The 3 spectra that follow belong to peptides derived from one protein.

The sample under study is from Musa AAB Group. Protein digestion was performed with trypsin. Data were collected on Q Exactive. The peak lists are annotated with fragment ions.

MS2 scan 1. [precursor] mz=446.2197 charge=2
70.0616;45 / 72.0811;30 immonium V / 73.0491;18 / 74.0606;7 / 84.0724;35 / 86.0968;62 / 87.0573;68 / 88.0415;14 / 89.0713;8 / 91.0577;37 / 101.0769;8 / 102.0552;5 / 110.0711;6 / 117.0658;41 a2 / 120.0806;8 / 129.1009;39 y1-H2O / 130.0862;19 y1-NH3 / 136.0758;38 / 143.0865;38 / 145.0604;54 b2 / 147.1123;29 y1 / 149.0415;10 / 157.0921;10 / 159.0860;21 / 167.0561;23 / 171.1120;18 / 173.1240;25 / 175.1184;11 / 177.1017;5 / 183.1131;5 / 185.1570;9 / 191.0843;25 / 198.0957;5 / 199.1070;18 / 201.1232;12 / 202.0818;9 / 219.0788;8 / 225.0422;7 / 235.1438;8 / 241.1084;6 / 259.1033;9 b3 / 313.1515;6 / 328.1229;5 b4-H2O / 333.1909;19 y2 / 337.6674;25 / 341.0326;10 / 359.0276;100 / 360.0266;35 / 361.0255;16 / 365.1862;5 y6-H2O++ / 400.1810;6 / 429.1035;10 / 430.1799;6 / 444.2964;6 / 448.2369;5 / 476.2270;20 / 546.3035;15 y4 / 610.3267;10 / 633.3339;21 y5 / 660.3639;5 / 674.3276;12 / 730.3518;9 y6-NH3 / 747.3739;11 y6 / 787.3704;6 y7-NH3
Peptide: SGNSVNWK
Posterior probability: 99%

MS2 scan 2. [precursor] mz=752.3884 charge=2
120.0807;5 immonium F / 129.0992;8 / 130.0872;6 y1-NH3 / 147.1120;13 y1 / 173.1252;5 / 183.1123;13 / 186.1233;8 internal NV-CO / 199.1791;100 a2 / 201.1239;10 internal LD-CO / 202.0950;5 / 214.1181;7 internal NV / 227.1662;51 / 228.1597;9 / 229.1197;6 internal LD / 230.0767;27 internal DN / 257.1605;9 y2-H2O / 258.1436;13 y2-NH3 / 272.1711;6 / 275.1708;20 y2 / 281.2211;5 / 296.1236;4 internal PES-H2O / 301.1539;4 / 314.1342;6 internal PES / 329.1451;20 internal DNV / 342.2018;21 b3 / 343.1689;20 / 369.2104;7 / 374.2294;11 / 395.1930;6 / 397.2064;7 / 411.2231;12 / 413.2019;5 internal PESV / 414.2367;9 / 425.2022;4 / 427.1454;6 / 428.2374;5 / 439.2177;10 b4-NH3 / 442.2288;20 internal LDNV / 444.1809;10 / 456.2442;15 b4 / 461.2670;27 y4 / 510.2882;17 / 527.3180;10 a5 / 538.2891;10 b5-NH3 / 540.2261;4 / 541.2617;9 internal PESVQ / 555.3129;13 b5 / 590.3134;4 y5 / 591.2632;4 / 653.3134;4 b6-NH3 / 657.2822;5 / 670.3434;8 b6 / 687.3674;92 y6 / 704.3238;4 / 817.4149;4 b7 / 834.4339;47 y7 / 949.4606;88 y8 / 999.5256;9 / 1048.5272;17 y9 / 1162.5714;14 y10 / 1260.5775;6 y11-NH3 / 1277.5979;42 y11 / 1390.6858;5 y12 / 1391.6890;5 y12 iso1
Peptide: ILDNVDFPESVQK
Posterior probability: 99%

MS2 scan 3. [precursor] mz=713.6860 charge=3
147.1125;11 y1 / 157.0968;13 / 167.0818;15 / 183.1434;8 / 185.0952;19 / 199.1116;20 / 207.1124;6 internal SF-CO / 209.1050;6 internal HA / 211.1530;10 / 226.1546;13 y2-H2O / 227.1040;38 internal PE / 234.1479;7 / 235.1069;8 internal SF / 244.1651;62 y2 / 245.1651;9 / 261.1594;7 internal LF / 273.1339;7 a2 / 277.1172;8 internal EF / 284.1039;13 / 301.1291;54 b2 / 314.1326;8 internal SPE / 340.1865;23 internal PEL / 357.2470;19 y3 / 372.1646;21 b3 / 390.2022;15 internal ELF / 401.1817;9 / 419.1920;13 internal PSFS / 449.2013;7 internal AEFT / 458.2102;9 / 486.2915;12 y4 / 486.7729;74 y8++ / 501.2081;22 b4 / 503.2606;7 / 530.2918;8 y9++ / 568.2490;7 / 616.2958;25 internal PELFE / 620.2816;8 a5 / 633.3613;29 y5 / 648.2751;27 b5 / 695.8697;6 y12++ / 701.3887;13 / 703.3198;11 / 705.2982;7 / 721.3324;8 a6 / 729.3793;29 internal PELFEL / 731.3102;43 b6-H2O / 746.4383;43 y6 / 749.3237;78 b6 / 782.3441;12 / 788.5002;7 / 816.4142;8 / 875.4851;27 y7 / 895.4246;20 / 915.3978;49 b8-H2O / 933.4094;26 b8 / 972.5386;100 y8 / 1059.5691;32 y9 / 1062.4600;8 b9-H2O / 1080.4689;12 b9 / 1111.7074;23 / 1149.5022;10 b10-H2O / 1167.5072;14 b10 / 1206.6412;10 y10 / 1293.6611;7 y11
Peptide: YHAEFTPSFSPELFELPK
Posterior probability: 99%

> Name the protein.
Alpha-1,4 glucan phosphorylase (GSMUA_145150.1, A0A804IYT3, Musa acuminata).

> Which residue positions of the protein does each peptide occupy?
YHAEFTPSFSPELFELPK (92-109), SGNSVNWK (376-383), ILDNVDFPESVQK (491-503).

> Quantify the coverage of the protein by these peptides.
Together they cover 39 out of 998 residues (4%).